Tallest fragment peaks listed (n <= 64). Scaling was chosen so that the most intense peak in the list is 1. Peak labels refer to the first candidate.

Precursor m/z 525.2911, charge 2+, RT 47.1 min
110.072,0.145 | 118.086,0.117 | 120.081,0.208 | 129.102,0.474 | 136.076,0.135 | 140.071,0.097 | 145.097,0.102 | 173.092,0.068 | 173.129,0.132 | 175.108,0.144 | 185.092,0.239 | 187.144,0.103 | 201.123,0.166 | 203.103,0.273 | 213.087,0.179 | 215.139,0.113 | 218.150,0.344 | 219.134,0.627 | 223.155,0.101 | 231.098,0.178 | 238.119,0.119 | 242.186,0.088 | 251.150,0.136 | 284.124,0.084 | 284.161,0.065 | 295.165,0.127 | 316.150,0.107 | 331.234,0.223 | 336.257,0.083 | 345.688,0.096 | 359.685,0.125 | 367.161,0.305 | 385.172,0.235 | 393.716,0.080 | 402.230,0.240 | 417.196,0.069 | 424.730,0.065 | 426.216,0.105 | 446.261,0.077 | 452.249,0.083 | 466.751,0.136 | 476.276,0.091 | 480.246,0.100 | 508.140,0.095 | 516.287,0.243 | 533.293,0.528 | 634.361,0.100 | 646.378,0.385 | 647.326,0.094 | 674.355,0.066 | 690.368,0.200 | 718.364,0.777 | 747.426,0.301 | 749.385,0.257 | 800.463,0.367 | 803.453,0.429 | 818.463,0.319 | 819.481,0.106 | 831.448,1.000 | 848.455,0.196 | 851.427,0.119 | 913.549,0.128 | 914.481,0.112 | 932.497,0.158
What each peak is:
- y1 +V, 118.086
- y2 +T, 219.134
- b5, 647.326
- b6 +A, 718.364
- b6++, 359.685
- b7 +L, 831.448
- b8 +T, 932.497
- b8++, 466.751
- y2-H2O, 201.123
- b8-H2O, 914.481
- a6, 690.368
- a7, 803.453
- prec-H2O++, 516.287
- imm. F, 120.081
Peptide candidates:
#1 FQRTNALTV 99%
Mods: none; Chemical formula: C46H76N14O14; Calculated mass: 1048.5665 Da; Backbone bonds with an ion: 4 of 8; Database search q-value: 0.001; Order not shown by the fragments: F1-N5
Likely interfering peptide: ETATLSDIKA/2 at m/z 524.78, with y2 218.150, b2 231.098, y3 331.234, y4 446.261, y5 533.293, y6 646.378, y7 747.426, y8 818.463

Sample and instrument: Sampled organism(s): Homo sapiens. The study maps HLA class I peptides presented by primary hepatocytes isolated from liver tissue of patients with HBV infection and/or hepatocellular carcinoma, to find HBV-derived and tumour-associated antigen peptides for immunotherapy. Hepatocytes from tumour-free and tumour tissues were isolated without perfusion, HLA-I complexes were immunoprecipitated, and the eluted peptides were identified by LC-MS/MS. Experimental condition: extract: HLA-I bound peptides (immunoprecipitation). Digestion protocol: none (no protease). Measured on Orbitrap Fusion Lumos (HCD).